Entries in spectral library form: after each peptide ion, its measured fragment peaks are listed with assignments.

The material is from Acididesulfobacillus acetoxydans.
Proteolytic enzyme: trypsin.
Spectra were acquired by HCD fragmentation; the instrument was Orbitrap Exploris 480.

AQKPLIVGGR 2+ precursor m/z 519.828
110.071 , 2;
129.103 , 45;
131.081 , 1;
136.076 , 8;
147.112 , 1;
157.133 , 2;
172.108 , 1 = a(2);
173.128 , 3;
175.120 , 4 = y(1);
183.077 , 8 = b(2)-NH3;
183.113 , 4;
200.104 , 16 = b(2);
201.124 , 2;
207.112 , 2;
211.120 , 1;
211.143 , 3 = internal PL;
228.145 , 3;
239.153 , 4;
240.135 , 8;
249.161 , 6;
254.152 , 4;
255.149 , 1;
272.172 , 5;
277.156 , 2;
289.162 , 2 = y(3);
311.175 , 1 = b(3)-NH3;
324.228 , 2 = internal PLI;
328.206 , 2;
339.178 , 1;
344.206 , 1;
344.710 , 1;
356.201 , 9;
383.696 , 3;
388.233 , 5 = y(4);
409.233 , 7;
411.273 , 2;
411.765 , 2 = y(8)-NH3^2+;
419.216 , 2;
419.716 , 2;
420.279 , 12 = y(8)^2+;
456.319 , 2;
462.730 , 3;
463.233 , 3;
475.296 , 1;
475.798 , 1 = y(9)-NH3^2+;
491.275 , 33;
501.317 , 4 = y(5);
502.309 , 3;
503.255 , 2;
511.311 , 1 = precursor-NH3^2+;
524.256 , 4;
614.406 , 4 = y(6);
632.299 , 2;
651.424 , 1 = b(6);
653.305 , 9;
694.432 , 2 = y(7)-NH3;
711.455 , 100 = y(7);
761.348 , 7;
766.385 , 6;
837.425 , 5;
839.555 , 14 = y(8);
874.428 , 2;
875.434 , 2;
924.456 , 6
Assignment confidence: almost certain, 99%

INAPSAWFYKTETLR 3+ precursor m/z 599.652
110.072 , 5;
120.081 , 14 = immonium F;
129.103 , 14;
136.076 , 7 = immonium Y;
141.103 , 8;
157.098 , 4 = internal PS-CO;
158.093 , 9 = y(1)-NH3;
159.092 , 7 = immonium W;
171.150 , 7;
175.120 , 10 = y(1);
183.114 , 11;
185.094 , 5 = internal PS;
185.167 , 4;
186.088 , 7 = internal NA;
199.145 , 9;
200.141 , 6 = a(2);
211.109 , 12 = b(2)-NH3;
228.135 , 53 = b(2);
238.120 , 13 = internal APS-H2O;
244.168 , 4;
254.152 , 7;
256.130 , 12 = internal APS;
282.148 , 5 = b(3)-NH3;
299.172 , 11 = b(3);
327.167 , 4 = internal APSA;
389.253 , 6 = y(3);
406.176 , 4;
414.214 , 6;
442.209 , 7 = internal PSAW;
485.256 , 3;
500.263 , 13 = y(12)^3+;
518.297 , 4 = y(4);
529.289 , 8 = y(8)^2+;
561.283 , 5;
589.282 , 4 = internal PSAWF;
618.386 , 4;
619.344 , 21 = y(5);
622.328 , 15 = y(9)^2+;
639.339 , 4;
657.850 , 13 = y(10)^2+;
682.393 , 5;
692.361 , 3 = y(11)-H2O^2+;
701.365 , 27 = y(11)^2+;
717.912 , 3;
740.891 , 6 = y(12)-H2O^2+;
747.440 , 23 = y(6);
749.892 , 100 = y(12)^2+;
752.345 , 3 = internal PSAWFY;
776.906 , 4;
785.411 , 42 = y(13)^2+;
789.415 , 15;
790.405 , 4;
833.919 , 12 = y(14)-NH3^2+;
842.435 , 15 = y(14)^2+;
888.485 , 11;
910.505 , 38 = y(7);
1001.570 , 17;
1057.574 , 46 = y(8);
1243.656 , 19 = y(9);
1314.683 , 7 = y(10);
1401.724 , 11 = y(11);
1402.706 , 6;
1498.776 , 3 = y(12);
1499.766 , 4
Assignment confidence: almost certain, 99%